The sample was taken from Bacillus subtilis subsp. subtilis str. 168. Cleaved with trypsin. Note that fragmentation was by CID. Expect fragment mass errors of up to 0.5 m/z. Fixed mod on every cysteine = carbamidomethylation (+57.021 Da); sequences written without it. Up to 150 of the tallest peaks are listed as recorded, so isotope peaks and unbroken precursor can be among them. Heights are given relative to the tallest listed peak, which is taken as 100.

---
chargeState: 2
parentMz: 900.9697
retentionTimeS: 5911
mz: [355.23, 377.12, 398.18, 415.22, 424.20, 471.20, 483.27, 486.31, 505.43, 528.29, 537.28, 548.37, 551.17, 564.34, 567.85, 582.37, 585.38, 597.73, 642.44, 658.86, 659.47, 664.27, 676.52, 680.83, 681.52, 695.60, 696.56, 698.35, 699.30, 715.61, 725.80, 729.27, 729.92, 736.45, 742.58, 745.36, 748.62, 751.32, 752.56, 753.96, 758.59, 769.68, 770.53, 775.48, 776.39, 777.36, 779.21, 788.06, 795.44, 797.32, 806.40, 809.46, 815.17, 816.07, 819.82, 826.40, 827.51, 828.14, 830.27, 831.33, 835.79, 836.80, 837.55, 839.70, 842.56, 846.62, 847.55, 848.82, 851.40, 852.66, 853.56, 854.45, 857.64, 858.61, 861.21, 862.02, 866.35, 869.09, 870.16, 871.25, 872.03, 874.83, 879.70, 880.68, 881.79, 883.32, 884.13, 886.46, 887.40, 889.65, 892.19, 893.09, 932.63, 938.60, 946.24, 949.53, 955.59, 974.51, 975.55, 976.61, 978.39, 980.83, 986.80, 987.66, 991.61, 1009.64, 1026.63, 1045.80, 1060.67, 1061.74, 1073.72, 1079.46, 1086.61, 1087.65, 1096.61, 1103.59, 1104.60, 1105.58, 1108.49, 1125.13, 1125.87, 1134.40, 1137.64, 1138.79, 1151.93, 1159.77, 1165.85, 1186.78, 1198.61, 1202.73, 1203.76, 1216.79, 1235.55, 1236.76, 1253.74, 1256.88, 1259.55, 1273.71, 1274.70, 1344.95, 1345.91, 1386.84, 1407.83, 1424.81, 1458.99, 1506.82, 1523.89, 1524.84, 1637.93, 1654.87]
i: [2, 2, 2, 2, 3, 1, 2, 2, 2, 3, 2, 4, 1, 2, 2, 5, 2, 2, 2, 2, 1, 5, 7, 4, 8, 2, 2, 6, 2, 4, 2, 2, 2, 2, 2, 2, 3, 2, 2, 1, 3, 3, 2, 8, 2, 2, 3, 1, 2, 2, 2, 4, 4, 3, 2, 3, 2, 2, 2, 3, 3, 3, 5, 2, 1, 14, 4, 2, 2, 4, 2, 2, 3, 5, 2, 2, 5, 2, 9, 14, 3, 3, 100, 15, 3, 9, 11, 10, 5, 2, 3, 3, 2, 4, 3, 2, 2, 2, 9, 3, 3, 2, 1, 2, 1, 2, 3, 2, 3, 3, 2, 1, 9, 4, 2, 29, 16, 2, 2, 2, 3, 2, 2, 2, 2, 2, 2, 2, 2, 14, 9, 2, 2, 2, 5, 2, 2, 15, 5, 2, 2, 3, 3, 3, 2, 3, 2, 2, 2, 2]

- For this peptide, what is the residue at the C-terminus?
  K, that is, lysine.

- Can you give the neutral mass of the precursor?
  The value is 1799.925 Da, the product of (m/z − 1.00728) and 2.

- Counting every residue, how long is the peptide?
  The peptide has 16 residues.

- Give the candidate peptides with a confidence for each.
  {"LNDNAAVQEAVQK(carb)VMK": "90%"}

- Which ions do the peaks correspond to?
  b5 = 528.29, y4 = 548.37, b6-NH3 = 582.37, y5 = 676.52, b7 = 698.35, b7 M+1 = 699.30, y13++ = 729.92, y6 = 775.48, y6 M+1 = 776.39, b8-NH3 = 809.46, b8 = 826.40, b8 M+1 = 827.51, y7 = 846.62, y7 M+1 = 847.55, b9 = 955.59, y8 = 975.55, y8 M+1 = 976.61, b10 = 1026.63, y9-NH3 = 1086.61, y9-NH3 M+1 = 1087.65, y9 = 1103.59, y9 M+1 = 1104.60, b11-NH3 = 1108.49, y10 = 1202.73, y10 M+1 = 1203.76, b12 = 1253.74, y11 = 1273.71, y11 M+1 = 1274.70, b13 = 1424.81, b14-NH3 = 1506.82, b14 = 1523.89, b14 M+1 = 1524.84, b15 = 1654.87

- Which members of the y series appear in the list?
  y4, y5, y6, y7, y8, y9, y10, y11 and y13.

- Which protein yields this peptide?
  Foldase protein PrsA (prsA, P24327), residues 245 to 260.

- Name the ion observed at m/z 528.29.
  The ion observed at m/z 528.29 is b5. It represents the first 5 residues (LNDNA), charge 1+.